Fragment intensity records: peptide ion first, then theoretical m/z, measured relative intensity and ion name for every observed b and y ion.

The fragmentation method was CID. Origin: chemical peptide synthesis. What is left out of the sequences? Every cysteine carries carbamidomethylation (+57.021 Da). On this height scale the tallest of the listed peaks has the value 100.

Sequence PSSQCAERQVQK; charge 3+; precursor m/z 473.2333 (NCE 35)
147.113 5 y1
185.092 8 b2
187.624 1 y3 2+
272.124 8 b3
275.171 4 y2
329.703 5 y5 2+
374.240 8 y3
394.225 2 y6 2+
400.183 6 b4
429.743 14 y7 2+
458.701 28 b8 2+
502.298 2 y4
509.759 13 y8 2+
522.730 14 b9 2+
560.213 3 b5
572.264 22 b10 2+
573.788 21 y9 2+
617.304 68 y10 2+
631.250 3 b6
636.294 28 b11 2+
658.399 5 y5
660.820 100 y11 2+
760.293 1 b7
787.442 1 y6
916.394 1 b8
1143.521 1 b10

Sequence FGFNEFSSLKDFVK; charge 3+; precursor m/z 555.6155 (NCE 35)
197.128 1 y3 2+
205.097 9 b2
246.181 1 y2
254.642 1 y4 2+
318.689 1 y5 2+
352.166 2 b3
375.231 1 y6 2+
393.250 4 y3
418.747 2 y7 2+
462.263 4 y8 2+
466.208 1 b4
508.277 2 y4
535.798 19 y9 2+
579.285 1 b10 2+
595.251 2 b5
600.319 11 y10 2+
636.372 4 y5
636.798 4 b11 2+
657.340 43 y11 2+
730.875 95 y12 2+
742.320 1 b6
749.456 1 y6
759.385 100 y13 2+
759.867 100 b13 2+
836.488 1 y7
916.384 1 b8
923.520 1 y8
1029.468 1 b9
1070.588 1 y9
1157.563 1 b10
1199.631 1 y10
1272.589 1 b11
1419.658 1 b12

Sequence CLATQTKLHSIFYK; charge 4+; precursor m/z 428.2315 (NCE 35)
147.113 2 y1
229.126 8 y3 2+
265.478 1 y6 3+
274.122 9 b2
285.668 1 y4 2+
303.173 1 y7 3+
310.176 1 y2
329.184 5 y5 2+
345.159 4 b3
345.871 4 y8 3+
351.855 4 b9 3+
380.866 5 b10 3+
397.713 4 y6 2+
402.208 1 b7 2+
418.561 1 b11 3+
422.240 3 y10 3+
446.207 2 b4
454.255 3 y7 2+
455.922 14 y11 3+
457.245 16 y3
467.583 15 b12 3+
479.601 100 y12 3+
517.296 11 y13 3+
518.303 9 y8 2+
521.938 4 b13 3+
527.279 8 b9 2+
568.827 11 y9 2+
570.329 5 y4
570.795 2 b10 2+
574.265 1 b5
627.337 1 b11 2+
632.856 5 y10 2+
657.361 4 y5
675.313 1 b6
683.380 4 y11 2+
700.871 1 b12 2+
718.898 1 y12 2+
775.440 1 y13 2+
782.403 1 b13 2+
794.420 1 y6
803.408 1 b7
907.504 1 y7
916.492 1 b8
1136.646 1 y9

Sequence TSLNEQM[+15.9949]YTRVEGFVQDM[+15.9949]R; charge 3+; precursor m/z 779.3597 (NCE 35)
219.094 1 y3 2+
283.124 3 y4 2+
302.171 2 b3
322.154 19 y2
332.658 3 y5 2+
406.192 6 y6 2+
416.214 6 b4
434.703 4 y7 2+
437.181 24 y3
499.224 5 y8 2+
545.257 9 b5
548.758 4 y9 2+
565.240 49 y4
620.785 18 b10 2+
626.809 34 y10 2+
664.308 40 y5
670.319 35 b11 2+
673.315 8 b6
734.840 85 b12 2+
758.864 61 y12 2+
763.351 26 b13 2+
811.377 22 y6
820.351 4 b7
832.382 27 y13 2+
836.885 18 b14 2+
868.398 100 y7
886.420 25 b15 2+
896.411 43 y14 2+
950.449 20 b16 2+
960.933 41 y15 2+
983.414 4 b8
997.441 45 y8
1007.962 9 b17 2+
1017.954 96 y16 2+
1074.496 31 y17 2+
1081.480 7 b18 2+
1084.462 5 b9
1096.509 16 y9
1240.563 3 b10
1252.610 1 y10
1339.631 4 b11
1468.674 2 b12
1525.695 3 b13
1672.764 1 b14

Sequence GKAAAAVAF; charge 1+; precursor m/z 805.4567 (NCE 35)
237.123 1 y2
257.161 2 b3
328.198 2 b4
336.192 1 y3
399.235 11 b5
407.229 1 y4
470.272 24 b6
478.266 1 y5
549.303 1 y6
569.341 100 b7
620.340 2 y7
640.378 95 b8
748.435 1 y8

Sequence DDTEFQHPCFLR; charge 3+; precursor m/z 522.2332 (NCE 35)
175.119 1 y1
218.139 1 y3 2+
231.061 14 b2
288.203 1 y2
298.155 1 y4 2+
332.109 6 b3
346.681 11 y5 2+
415.211 16 y6 2+
435.271 1 y3
437.172 1 b7 2+
461.151 5 b4
479.240 19 y7 2+
552.774 42 y8 2+
565.714 1 b9 2+
595.302 1 y4
608.220 8 b5
617.295 52 y9 2+
639.248 1 b10 2+
667.819 100 y10 2+
692.355 3 y5
695.790 1 b11 2+
725.333 1 y11 2+
736.278 2 b6
829.414 1 y6
873.337 1 b7
957.472 1 y7
970.390 1 b8

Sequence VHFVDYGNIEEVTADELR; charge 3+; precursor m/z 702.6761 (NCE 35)
209.126 1 y3 2+
237.135 3 b2
242.139 1 b4 2+
288.203 22 y2
302.158 2 y5 2+
352.682 3 y6 2+
381.184 2 b6 2+
384.203 3 b3
402.217 7 y7 2+
409.695 2 b7 2+
417.246 27 y3
466.717 8 b8 2+
466.738 8 y8 2+
483.271 3 b4
523.259 27 b9 2+
531.259 8 y9 2+
532.273 95 y4
587.780 40 b10 2+
587.801 40 y10 2+
598.298 8 b5
603.310 100 y5
644.823 6 y11 2+
652.301 77 b11 2+
673.333 7 y12 2+
752.359 58 b13 2+
761.362 7 b6
787.878 35 b14 2+
803.426 41 y7
818.383 5 b7
845.391 24 b15 2+
861.913 4 y15 2+
909.913 21 b16 2+
932.426 65 b8
932.468 65 y8
935.447 3 y16 2+
966.455 29 b17 2+
1003.976 1 y17 2+
1045.510 21 b9
1061.511 30 y9
1174.553 9 b10
1174.595 9 y10
1288.638 1 y11
1303.595 8 b11
1402.664 1 b12
1574.749 1 b14